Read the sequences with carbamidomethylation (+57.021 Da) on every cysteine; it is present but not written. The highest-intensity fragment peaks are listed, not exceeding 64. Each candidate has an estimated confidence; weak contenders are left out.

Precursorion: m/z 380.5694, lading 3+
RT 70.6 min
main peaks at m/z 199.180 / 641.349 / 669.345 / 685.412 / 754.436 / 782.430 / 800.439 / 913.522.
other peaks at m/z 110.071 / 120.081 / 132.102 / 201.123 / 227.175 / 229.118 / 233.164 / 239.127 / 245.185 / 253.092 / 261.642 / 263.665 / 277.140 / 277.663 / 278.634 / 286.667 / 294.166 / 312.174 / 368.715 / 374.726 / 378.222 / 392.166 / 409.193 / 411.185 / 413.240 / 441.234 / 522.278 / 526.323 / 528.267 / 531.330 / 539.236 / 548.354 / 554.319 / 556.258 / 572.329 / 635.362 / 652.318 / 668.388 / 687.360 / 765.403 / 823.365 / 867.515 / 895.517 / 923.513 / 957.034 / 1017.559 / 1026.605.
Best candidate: LLIDHRFLL [90%]
PTMs: none; Molecular formula: C55H90N14O12; Precursor mass error: +0.1 ppm; Explained intensity: 75%; Bonds covered: 8 of 8; Order not shown by the fragments: none
What each peak is:
110.071: imm. H
120.081: imm. F
132.102: y1+
199.180: a2+
201.123: internal ID-CO
227.175: b2+
229.118: internal ID
245.185: y2+
253.092: internal DH
294.166: internal HR
374.726: b6++
409.193: internal DHR
441.234: internal HRF
522.278: internal IDHR
531.330: y4-NH3+
548.354: y4+
554.319: internal HRFL
556.258: internal DHRF
668.388: y5-NH3+
685.412: y5+
782.430: y6-H2O+
800.439: y6+
867.515: a7+
895.517: b7+
913.522: y7+
1026.605: y8+

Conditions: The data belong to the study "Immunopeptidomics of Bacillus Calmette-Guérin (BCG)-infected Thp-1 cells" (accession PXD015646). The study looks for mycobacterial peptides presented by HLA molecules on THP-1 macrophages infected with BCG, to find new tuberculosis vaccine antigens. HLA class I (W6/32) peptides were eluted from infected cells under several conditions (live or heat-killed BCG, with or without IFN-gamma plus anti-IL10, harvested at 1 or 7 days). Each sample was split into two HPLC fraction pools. PMA-differentiated THP-1 cells infected with BCG-GFP; lysis, immunoprecipitation with W6/32 (HLA class I), acid elution, RP-HPLC cleanup into two pooled fractions (odd/even); nanoLC-MS/MS on Orbitrap Fusion Lumos, HCD, searched with no enzyme specificity. Sample details: organism: Homo sapiens infected with Mycobacterium bovis BCG; strain: THP-1; material: macrophage-like cells (PMA-differentiated); treatment: infection with BCG-GFP; extract: HLA class I-bound peptides (W6/32 immunoprecipitation); fraction: pooled even HPLC fractions. Note that the peptides were measured with no protease digestion. These spectra were measured on Orbitrap Fusion Lumos.